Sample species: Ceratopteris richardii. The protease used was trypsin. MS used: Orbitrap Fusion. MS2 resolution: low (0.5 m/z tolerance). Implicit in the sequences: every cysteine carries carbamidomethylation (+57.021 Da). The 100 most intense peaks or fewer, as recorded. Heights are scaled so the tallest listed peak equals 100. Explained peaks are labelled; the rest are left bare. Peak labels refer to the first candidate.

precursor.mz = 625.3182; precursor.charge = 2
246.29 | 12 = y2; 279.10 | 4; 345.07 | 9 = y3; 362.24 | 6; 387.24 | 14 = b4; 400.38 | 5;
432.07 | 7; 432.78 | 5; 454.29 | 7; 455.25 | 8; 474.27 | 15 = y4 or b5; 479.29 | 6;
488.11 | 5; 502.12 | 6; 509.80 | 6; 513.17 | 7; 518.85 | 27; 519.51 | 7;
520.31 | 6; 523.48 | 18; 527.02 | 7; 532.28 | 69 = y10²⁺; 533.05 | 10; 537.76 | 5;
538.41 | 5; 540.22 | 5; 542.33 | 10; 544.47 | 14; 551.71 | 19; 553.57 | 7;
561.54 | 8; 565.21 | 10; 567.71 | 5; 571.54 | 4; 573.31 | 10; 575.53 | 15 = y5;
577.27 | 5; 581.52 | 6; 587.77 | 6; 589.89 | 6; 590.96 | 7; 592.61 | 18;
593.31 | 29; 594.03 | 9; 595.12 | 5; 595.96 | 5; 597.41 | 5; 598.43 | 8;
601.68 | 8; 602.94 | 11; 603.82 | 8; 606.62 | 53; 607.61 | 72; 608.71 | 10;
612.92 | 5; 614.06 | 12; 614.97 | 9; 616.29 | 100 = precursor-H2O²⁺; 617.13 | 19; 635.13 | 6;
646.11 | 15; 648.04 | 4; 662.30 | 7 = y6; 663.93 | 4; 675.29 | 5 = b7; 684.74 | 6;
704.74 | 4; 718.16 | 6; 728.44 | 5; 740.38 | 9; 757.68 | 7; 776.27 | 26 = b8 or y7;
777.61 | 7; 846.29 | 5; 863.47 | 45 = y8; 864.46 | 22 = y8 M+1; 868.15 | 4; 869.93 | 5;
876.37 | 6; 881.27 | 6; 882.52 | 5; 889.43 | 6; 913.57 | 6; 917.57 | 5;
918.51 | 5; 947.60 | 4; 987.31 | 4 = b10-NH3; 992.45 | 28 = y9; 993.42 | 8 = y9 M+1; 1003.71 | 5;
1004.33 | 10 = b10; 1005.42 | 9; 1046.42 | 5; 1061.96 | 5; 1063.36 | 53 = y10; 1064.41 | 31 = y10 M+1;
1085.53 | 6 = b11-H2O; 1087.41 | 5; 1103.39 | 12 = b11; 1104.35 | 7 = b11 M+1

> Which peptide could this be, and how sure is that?
SVAESNSTEVVK (very high, 99%)

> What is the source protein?
Phosphoinositide phospholipase C (KP509_05G054300, A0A8T2UNS7), residues 344 to 355.

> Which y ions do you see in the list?
y2, y3, y5, y6, y8, y9 and y10.

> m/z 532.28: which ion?
m/z 532.28 is assigned as y10²⁺, that is, the last 10 residues (AESNSTEVVK), charge 2+.